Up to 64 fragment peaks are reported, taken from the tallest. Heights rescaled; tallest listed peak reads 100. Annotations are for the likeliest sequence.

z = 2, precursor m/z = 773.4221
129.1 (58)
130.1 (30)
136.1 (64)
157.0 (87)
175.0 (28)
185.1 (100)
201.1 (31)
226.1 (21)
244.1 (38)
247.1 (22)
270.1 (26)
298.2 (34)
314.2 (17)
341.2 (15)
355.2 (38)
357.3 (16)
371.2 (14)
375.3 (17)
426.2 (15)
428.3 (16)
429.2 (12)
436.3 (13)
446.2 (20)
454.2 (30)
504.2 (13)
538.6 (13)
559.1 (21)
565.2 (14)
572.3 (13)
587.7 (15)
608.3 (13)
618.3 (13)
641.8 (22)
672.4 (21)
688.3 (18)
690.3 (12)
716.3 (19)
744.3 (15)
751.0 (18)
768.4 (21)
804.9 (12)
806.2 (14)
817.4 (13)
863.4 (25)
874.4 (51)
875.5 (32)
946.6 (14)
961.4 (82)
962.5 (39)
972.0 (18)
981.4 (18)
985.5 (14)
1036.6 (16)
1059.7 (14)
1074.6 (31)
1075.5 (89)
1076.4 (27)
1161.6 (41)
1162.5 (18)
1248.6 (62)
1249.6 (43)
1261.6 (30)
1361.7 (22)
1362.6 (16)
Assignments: {"y3 +EVK": 375.3, "y4 +A": 446.2, "y6 +EL": 688.3, "y7 +E": 817.4, "y8 +G": 874.4, "y9 +S": 961.4, "y10 +L": 1074.6, "y11 +S": 1161.6, "y12 +S": 1248.6, "y13 +L": 1361.7, "b2 +AI": 185.1, "b3 +L": 298.2, "b7": 672.4, "y1-H2O": 129.1, "y4-H2O": 428.3, "b5-H2O": 454.2, "a2": 157.0, "a3": 270.1, "a4": 357.3, "y8 M+1": 875.5, "y9 M+1": 962.5, "y11 M+1": 1162.5, "y12 M+1": 1249.6, "y13 M+1": 1362.6}
Candidate: AILSSLSGEELAEVK
Assignment confidence: secure
Calculated monoisotopic mass: 1544.8298 Da
Precursor error: -0.1 ppm
Matched intensity: 51%
Cleavages seen: 10 of 14
Stretches of unproven order: A1-I2, E10-L11, E13-K15

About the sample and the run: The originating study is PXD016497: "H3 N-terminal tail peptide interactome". In terms of species, the sample is from Xenopus laevis. Recorded for this sample: material: egg extract; extract: biotinylated H3.3 N-terminal tail peptide pull-down, streptavidin beads. Enzyme used for proteolysis: trypsin. Fragmentation by HCD; spectra measured on Orbitrap Fusion. Expect fragment mass errors of up to 0.5 m/z.